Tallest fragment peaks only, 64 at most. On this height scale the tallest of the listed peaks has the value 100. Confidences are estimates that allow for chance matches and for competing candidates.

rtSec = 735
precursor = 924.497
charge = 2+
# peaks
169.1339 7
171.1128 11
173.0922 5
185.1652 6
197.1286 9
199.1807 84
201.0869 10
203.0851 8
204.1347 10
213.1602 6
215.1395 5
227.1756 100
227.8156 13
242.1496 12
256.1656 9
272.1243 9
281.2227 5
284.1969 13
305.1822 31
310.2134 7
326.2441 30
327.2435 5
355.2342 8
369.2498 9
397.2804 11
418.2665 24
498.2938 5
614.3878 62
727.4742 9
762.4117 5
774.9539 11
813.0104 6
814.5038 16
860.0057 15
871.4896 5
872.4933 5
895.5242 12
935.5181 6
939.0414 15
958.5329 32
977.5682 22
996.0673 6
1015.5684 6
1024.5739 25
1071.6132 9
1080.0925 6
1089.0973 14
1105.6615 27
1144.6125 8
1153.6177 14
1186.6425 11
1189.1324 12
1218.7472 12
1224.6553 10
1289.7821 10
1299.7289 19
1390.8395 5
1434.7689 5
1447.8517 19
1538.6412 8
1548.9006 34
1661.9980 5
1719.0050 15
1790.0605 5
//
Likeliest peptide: YGTQVLDLPVLASNTTR
P(correct): 90%
Modified residues: none
Elemental formula: C81H134N22O27
Calculated mass: 1846.9789 Da
Share of listed intensity explained: 8%
Observed mass: 1846.979 Da
Stretches of unproven order: Y1-V5, P9-V10, L11-R17
Fragment annotation:
| m/z | ion |
|---|---|
| 762.41 | y7 |
| 958.53 | y9 |
| 1071.61 | y10 |
| 1186.64 | y11 |
| 1299.73 | y12 |

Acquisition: Digestion: trypsin. MS used: Orbitrap Exploris 240.